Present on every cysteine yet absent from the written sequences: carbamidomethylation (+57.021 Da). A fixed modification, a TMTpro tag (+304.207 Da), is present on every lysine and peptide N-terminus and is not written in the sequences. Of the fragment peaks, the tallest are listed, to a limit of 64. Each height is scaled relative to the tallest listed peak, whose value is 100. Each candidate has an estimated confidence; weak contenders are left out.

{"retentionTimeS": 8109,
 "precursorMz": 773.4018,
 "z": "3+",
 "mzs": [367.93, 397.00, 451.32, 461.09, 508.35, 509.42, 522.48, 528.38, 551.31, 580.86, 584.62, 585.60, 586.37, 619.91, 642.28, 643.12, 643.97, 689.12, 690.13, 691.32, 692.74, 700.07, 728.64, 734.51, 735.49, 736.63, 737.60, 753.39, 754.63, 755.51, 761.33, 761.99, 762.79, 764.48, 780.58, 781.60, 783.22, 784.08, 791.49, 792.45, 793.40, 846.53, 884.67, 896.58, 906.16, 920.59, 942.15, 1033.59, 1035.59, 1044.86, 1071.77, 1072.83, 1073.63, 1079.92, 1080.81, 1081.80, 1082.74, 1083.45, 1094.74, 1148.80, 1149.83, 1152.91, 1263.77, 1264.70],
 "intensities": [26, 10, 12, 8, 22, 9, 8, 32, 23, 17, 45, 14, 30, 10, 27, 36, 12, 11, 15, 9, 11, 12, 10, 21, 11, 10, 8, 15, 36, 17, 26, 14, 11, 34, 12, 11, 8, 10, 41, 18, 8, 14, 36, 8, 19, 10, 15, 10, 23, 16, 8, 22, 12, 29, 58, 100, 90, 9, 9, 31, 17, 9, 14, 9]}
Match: MDVNVGDIDIEGPEGK, carrying a sodium ion in place of a proton (+21.982 Da) at an undetermined site
Match probability: 0.90
Protein match: Neuroblast differentiation-associated protein AHNAK (AHNAK, Q09666)
Residues: 1620-1635
Species: Homo sapiens
Annotation:
451.32  y1 +K
508.35  y2 +G
734.51  y4 +PE
367.93  y4++
791.49  y5 +G
1033.59  y7 +IE
728.64  y11++
884.67  y14++ +VNV
942.15  y15++ +D
551.31  b2 +MD
1035.59  b7
1148.80  b8 +I
906.16  b14++
846.53  b5-NH3
784.08  b12-H2O++
700.07  y10++ or b10++
764.48  b4 or b11++
920.59  y6 or b6
509.42  y2 M+1
735.49  y4 M+1
792.45  y5 M+1
1149.83  b8 M+1

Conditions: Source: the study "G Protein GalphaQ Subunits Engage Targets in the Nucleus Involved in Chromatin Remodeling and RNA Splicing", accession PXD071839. The sample comes from Homo sapiens. Proximity labeling screen to identify signaling partners of the G protein alpha subunit Galphaq in HEK293A cells using TurboID fused to wild-type or constitutively active (Q209L) Galphaq, with a plasma membrane-targeted TurboID-CaaX as a non-specific control, each in triplicate. Biotinylated proteins were captured by streptavidin and quantified by TMT10plex multiplexed LC-MS/MS. Biotin labeling (500 µM, 1 h), streptavidin pulldown, on-bead trypsin digestion, TMT10plex labeling, high-pH reversed-phase fractionation into 8 fractions; nano-LC C18 on Orbitrap Fusion with multinotch SPS-MS3; Proteome Discoverer 2.4. Sample conditions: strain: HEK293A; material: cells; extract: streptavidin pulldown of biotinylated proteins; multiplexed conditions: Galphaq(Q209L)-TurboID, Galphaq(wild type)-TurboID, TurboID-CaaX control. Proteolysis: trypsin. Tandem mass spectra were obtained on Orbitrap Fusion by means of CID fragmentation. MS2 resolution: low (0.5 m/z tolerance).